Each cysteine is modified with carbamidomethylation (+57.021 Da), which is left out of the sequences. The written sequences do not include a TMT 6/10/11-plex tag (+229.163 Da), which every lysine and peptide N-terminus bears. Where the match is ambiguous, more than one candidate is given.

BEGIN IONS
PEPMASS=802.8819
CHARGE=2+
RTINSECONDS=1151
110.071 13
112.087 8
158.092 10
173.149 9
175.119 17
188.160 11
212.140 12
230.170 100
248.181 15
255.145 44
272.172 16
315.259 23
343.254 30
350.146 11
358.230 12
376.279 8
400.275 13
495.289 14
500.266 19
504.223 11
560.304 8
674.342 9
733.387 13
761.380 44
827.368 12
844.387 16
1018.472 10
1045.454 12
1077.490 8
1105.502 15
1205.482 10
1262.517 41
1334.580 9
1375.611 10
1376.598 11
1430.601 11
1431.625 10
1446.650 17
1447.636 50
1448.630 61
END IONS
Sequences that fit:
* LGCGGSPCSPMPR (prob. 99%)
Mods: only the fixed ones | Backbone bonds with an ion: 9 of 12 | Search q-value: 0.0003 | Protein: Multiple epidermal growth factor-like domains protein 8 (MEGF8, Q7Z7M0) | Position in protein: 1908-1920 | Organism: Homo sapiens
Marked peaks: 175.12 is y1 +R | 272.17 is y2 +P | 500.27 is y4 +PM | 844.39 is y7 +PCS | 1045.45 is y10 +GGS | 1205.48 is y11 +C | 1262.52 is y12 +G | 343.25 is b1 +L | 400.28 is b2 +G | 560.30 is b3 +C | 674.34 is b5 +GG | 761.38 is b6 +S | 1018.47 is b8 +PC | 1105.50 is b9 +S | 158.09 is y1-NH3 | 255.15 is y2-NH3 | 315.26 is a1 | 733.39 is a6 | 112.09 is immonium R-NH3 | 230.17 is intact tag

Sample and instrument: The origin of the sample is Homo sapiens. Sample details: material: vitreous humor. Proteolysis was carried out with trypsin. Instrument = Orbitrap Exploris 480; fragmentation = HCD.